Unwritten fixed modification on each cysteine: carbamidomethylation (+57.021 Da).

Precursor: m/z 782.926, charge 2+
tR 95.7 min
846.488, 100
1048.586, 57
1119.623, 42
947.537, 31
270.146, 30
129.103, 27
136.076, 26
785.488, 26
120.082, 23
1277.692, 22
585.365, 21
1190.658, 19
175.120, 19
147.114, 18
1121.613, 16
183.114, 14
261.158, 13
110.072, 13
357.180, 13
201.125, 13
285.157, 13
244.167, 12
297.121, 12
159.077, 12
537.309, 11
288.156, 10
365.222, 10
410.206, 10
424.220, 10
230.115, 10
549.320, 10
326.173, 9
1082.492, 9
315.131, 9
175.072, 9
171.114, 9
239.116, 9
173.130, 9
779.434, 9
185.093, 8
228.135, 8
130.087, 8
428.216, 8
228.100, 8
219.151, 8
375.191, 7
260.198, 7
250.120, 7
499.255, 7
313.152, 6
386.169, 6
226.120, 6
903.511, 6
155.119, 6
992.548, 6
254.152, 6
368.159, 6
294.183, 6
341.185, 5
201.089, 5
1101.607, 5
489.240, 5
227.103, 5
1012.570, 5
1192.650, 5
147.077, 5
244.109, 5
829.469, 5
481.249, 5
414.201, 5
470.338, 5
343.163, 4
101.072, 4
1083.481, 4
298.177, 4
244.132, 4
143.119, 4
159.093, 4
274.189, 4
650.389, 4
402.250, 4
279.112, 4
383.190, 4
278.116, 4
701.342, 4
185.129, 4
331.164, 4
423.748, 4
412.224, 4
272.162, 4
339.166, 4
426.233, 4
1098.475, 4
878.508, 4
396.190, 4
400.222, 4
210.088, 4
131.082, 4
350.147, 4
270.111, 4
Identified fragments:
y1 175.120
y2 274.189
y3 402.250
y4 549.320
y7 846.488
y7++ 423.748
y8 947.537
y9 1048.586
y10 1119.623
y11 1190.658
y12 1277.692
b2 175.072
b3 288.156
b4 375.191
y7-NH3 829.469
y10-H2O 1101.607
b3-H2O 270.146
b4-H2O 357.180
b5-H2O 428.216
b6-H2O 499.255
a2 147.077
int SA-CO 131.082
int SA 159.077
int SI-CO 173.130
int SI-H2O 183.114
int PS 185.093
int SI 201.125
int AAT-H2O 226.120
int QV 228.135
int SAA 230.115
int AAT 244.132
int ISA-H2O 254.152
int ISA 272.162
int PSI 298.177
int SAAT 331.164
Q immonium 101.072
F immonium 120.082
Proposed sequence: SSISAATTPSIFQVR, 0.99
Mods: none; Theoretical neutral mass: 1563.8257 Da; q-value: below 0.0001; Source protein: Amino acid transporter transmembrane domain-containing protein (CAALFM_C700230WA, A0A1D8PQK4); Organism: Candida albicans; Precursor neutral mass: 1563.837 Da

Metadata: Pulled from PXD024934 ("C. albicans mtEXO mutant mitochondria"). Organism of origin: Candida albicans. Sample conditions: material: isolated mitochondria; extract: FASP trypsin digest. The protease used was trypsin. Spectra were recorded on LTQ Orbitrap Elite using HCD fragmentation.